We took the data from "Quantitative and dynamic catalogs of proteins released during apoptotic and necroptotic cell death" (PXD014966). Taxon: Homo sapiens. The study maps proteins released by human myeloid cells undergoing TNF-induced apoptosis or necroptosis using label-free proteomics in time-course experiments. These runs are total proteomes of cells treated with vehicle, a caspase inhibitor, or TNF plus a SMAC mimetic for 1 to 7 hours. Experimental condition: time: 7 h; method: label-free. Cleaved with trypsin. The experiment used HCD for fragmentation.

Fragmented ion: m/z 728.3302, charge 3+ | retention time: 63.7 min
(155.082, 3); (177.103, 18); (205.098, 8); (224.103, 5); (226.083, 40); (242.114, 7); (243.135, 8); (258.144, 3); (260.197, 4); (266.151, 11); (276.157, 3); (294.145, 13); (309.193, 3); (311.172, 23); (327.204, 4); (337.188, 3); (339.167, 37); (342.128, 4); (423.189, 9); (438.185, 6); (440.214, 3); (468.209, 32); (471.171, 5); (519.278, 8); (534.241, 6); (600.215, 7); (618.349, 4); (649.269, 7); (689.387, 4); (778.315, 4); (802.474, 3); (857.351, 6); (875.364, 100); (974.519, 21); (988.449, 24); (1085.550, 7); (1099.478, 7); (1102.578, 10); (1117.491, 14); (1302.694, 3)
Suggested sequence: unknown
Observed mass: 2181.969 Da